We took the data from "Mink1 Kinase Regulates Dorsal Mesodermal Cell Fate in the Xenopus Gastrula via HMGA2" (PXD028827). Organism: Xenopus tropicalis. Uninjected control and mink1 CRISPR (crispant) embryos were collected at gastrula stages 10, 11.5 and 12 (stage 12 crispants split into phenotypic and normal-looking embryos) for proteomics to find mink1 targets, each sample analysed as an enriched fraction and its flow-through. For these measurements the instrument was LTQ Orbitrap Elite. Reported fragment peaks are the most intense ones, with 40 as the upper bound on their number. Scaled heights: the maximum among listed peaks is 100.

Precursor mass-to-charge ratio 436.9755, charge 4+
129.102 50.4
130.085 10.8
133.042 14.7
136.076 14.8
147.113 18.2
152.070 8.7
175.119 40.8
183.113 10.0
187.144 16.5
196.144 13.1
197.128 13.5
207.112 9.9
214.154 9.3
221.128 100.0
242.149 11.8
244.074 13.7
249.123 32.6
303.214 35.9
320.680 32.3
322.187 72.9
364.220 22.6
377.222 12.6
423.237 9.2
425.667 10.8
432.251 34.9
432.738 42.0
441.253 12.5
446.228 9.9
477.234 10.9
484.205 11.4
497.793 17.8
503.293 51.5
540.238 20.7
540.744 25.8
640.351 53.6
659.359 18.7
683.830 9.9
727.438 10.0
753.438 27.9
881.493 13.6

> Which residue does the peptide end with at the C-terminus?
Arginine [R].

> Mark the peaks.
133.042 (imm(C(cam))) | 175.119 (y1) | 214.154 (int LQ-CO) | 221.128 (a2) | 242.149 (int LQ) | 249.123 (b2) | 303.214 (y2) | 320.680 (y5^2+) | 322.187 (int LHA) | 377.222 (y6^2+) | 432.738 (y7-NH3^2+) | 441.253 (y7^2+) | 477.234 (b4) | 497.793 (y8^2+) | 503.293 (y4) | 640.351 (y5) | 683.830 (y11-NH3^2+) | 753.438 (y6) | 881.493 (y7)

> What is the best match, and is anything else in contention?
1. TFLDNC(cam)LQLHAEKR - 0.99

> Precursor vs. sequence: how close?
The deviation from the calculated m/z of 436.9754 is +0.1 ppm.

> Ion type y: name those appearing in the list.
y1, y2, y4, y5, y6, y7 and y8.

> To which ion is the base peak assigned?
The annotation at m/z 221.128 is a2, which stands for the first 2 residues (TF), charge 1+, minus CO.